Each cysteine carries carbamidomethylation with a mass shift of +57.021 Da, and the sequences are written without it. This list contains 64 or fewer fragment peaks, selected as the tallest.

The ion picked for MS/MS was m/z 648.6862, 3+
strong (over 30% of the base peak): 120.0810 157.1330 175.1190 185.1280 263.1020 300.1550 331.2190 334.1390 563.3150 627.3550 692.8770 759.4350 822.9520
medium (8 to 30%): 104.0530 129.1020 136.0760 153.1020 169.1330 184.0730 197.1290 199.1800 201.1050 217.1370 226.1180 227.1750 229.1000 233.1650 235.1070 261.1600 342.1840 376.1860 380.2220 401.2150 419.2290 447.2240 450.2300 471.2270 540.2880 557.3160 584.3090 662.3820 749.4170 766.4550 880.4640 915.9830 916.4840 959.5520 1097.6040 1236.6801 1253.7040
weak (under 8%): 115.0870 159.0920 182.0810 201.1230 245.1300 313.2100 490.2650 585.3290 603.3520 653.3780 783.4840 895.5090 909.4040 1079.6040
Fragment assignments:
- y1, 175.1190
- y2, 331.2190
- y4, 557.3160
- y6, 783.4840
- y10, 1253.7040
- y10 2+, 627.3550
- y11 2+, 692.8770
- y12 2+, 749.4170
- y13 2+, 822.9520
- y14 2+, 880.4640
- y15 2+, 915.9830
- b2, 185.1280
- b3, 300.1550
- b4, 447.2240
- y2-H2O, 313.2100
- y4-NH3, 540.2880
- y5-NH3, 653.3780
- y6-NH3, 766.4550
- y10-NH3, 1236.6801
- a2, 157.1330
- a4, 419.2290
- LI-CO internal, 199.1800
- MP-CO internal, 201.1050
- LM-CO internal, 217.1370
- LI internal, 227.1750
- MP internal, 229.1000
- FL-CO internal, 233.1650
- DF-CO internal, 235.1070
- LM internal, 245.1300
- FL internal, 261.1600
- DF internal, 263.1020
- ADF internal, 334.1390
- LMP internal, 342.1840
- DFL internal, 376.1860
- PMLE internal, 471.2270
- PMLEL internal, 584.3090
- immonium M, 104.0530
- immonium F, 120.0810
- y15 2+ iso1, 916.4840
Candidate: IADFLMPMLELIPERR
Match probability: 99%
Formula: C88H146N22O23S2; Theoretical neutral mass: 1943.0373 Da; Precursor error: -0.3 ppm; Intensity explained: 72%; Bond coverage: 10 of 15; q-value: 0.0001; From protein: non-specific serine/threonine protein kinase (NCU09202, V5IR68); Position in protein: 518-533; Taxon: Neurospora crassa; Precursor neutral mass: 1943.037 Da

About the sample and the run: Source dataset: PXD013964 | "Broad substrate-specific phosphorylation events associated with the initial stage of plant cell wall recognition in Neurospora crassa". Sample species: Neurospora crassa. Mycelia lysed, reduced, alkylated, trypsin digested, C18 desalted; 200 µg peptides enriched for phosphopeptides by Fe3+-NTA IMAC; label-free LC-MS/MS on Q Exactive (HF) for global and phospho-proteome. Sample details: strain: FGSC 2489; genotype: wild type; medium: Vogel's salts, pre-grown on 2% sucrose; treatment: glucomannodextrins; dose: 2 mM; time: 2 minute. Protein cleavage by trypsin.